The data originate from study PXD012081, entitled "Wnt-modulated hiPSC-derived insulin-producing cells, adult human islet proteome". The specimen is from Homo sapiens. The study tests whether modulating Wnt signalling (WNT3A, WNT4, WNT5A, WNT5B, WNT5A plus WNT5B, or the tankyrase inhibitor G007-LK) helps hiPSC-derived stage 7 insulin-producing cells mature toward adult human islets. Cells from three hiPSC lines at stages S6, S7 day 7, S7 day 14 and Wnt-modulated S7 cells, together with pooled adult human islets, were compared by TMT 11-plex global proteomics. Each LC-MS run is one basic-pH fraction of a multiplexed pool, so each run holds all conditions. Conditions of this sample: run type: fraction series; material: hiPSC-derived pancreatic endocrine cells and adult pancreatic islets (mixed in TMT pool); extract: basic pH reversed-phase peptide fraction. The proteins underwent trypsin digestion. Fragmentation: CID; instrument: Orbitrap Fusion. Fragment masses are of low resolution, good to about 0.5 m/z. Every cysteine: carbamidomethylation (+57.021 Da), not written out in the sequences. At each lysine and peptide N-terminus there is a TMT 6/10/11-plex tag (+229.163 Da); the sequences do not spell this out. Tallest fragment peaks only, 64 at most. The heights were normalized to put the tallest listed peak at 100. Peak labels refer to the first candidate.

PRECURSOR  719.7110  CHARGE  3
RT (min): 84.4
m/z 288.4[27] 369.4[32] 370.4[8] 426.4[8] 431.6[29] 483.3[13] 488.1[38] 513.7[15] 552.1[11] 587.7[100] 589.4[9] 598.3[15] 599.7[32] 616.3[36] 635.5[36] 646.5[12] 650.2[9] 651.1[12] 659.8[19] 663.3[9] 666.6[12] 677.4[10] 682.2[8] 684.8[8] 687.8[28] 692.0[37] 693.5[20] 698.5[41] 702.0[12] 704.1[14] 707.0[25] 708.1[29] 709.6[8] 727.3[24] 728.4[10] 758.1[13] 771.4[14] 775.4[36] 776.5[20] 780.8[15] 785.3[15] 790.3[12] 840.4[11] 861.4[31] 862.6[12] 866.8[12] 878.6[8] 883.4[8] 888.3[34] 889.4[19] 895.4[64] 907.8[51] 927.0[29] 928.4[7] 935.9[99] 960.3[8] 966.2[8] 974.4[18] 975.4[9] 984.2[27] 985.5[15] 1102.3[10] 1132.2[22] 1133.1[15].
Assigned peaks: 369.4 y3, 426.4 y4, 483.3 y5, 598.3 y6, 727.3 y7, 984.2 y10, 684.8 y14++, 677.4 b4, 790.3 b5, 861.4 b6, 974.4 b7, 587.7 b9++, 616.3 b10++, 895.4 b16++, 707.0 b12-H2O++, 771.4 b13-H2O++, 840.4 y8 or y17++, 370.4 y3 isotope, 728.4 y7 isotope, 975.4 b7 isotope
Assignment: M[+15.9949]TQALALQAGSLEDGGPPR
Assignment confidence: very high, 99%
Mods: oxidation on M1; Calculated mass: 2156.1099 Da; Precursor error: +0.6 ppm; Explained intensity: 34%; Cleavages seen: 11 of 18; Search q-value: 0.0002; Source protein: Liprin-alpha-3 (PPFIA3, O75145); Position in protein: 727-745; Protein's organism: Homo sapiens